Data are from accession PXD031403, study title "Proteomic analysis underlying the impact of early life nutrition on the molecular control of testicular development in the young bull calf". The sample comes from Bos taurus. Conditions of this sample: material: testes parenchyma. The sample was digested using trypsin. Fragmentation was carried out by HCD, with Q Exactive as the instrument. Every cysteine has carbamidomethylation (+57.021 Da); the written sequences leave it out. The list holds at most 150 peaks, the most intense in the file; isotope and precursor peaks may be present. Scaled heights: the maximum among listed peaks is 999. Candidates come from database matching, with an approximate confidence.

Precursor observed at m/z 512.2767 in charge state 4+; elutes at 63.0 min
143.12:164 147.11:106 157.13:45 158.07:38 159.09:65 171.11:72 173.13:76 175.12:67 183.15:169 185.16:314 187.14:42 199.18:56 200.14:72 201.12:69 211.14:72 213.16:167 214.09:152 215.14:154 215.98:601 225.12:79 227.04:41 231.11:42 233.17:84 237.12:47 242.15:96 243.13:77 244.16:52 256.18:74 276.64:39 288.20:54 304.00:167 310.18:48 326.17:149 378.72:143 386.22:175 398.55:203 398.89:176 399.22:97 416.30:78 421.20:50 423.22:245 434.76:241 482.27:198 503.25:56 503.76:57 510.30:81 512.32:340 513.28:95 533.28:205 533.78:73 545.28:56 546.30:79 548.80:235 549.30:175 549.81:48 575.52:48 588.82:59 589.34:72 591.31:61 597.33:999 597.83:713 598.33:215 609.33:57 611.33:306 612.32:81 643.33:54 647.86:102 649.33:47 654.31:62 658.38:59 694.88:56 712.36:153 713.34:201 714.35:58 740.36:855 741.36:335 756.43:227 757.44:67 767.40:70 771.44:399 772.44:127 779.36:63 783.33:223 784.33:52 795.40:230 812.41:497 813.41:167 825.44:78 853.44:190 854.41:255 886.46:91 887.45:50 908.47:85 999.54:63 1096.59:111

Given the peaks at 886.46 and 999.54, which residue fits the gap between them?
Measured gap 113.08 versus residue mass 113.08: a match to leucine or isoleucine (L/I).

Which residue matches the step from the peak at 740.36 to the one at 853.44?
The separation is 113.08, consistent with leucine or isoleucine (L/I) at residue mass 113.08.

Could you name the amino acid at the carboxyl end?
Lysine [K].

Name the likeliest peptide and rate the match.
{"RVPEEELPPLDPEEIRK": "99%"}

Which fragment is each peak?
147.11: y1 | 200.14: y3-NH3++ | 256.18: b2 | 326.17: int VPE | 386.22: y6++ | 398.55: y10+++ | 398.89: y10+++ isotope | 399.22: y10+++ 2nd isotope | 416.30: y3 | 423.22: int PPLD | 482.27: b4 | 548.80: y9++ | 549.30: y9++ isotope | 549.81: y9++ 2nd isotope | 588.82: y10-NH3++ | 597.33: y10++ | 597.83: y10++ isotope | 712.36: a6 | 740.36: b6 | 741.36: b6 isotope | 771.44: y6 | 772.44: y6 isotope | 825.44: a7 | 853.44: b7 | 886.46: y7 | 887.45: y15-NH3++ | 999.54: y8 | 1096.59: y9

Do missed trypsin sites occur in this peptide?
2 missed: after R1 and R16.